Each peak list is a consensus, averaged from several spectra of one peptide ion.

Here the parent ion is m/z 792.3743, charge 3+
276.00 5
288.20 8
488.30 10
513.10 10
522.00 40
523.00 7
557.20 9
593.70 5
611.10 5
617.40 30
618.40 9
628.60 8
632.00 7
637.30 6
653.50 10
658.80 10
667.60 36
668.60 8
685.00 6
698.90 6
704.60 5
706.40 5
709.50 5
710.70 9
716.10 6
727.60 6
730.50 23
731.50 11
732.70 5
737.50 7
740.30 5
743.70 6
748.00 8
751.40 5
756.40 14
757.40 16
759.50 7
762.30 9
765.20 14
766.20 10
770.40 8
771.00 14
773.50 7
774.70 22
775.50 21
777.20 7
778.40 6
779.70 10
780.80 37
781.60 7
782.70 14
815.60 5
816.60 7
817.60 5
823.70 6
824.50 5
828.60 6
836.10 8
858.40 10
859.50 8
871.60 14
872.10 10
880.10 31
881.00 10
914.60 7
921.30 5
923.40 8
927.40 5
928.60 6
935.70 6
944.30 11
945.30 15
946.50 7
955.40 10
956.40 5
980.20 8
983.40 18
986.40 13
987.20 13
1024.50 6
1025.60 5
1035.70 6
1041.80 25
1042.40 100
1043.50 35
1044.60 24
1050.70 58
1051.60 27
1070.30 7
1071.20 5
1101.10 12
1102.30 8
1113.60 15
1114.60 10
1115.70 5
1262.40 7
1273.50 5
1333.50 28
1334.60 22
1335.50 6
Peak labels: y9 1042.40; y18++ 1050.70; y9++ 522.00; b11++ 667.60; y9 13C 1043.50; b15++ 880.10; y5 617.40; b11 1333.50; y6 730.50; b11 13C 1334.60; y8 945.30; y10 1113.60; y15++ 871.60; y17++ 986.40; b19++ 1101.10; b16++ 944.30; y6 13C 731.50; y4 488.30; b8 955.40; y7 858.40; y5 13C 618.40; y10++ 557.20; y12++ 710.70; y2 288.20; b17++ 980.20; y14++ 836.10; b10 1262.40; b10++ 632.00; b13++ 759.50; y9-H2O 1024.50; y11++ 637.30; y11 1273.50; b2 276.00; b8 13C 956.40
Rank 1: FQQDDAHIFC(+57.02)APSQLEAEIR
Estimated probability: 0.99
Modified residues: carbamidomethylation on C10; Chemical formula: C103H155N29O34S; Bond coverage: 16 of 19; Protein: Threonine--tRNA ligase, mitochondrial (Tars2, Q68FW7); Protein positions: 459-478

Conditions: The specimen is from Rattus norvegicus. Fragmentation was carried out by CID. Low-resolution MS/MS; allow 0.5 m/z on fragment masses.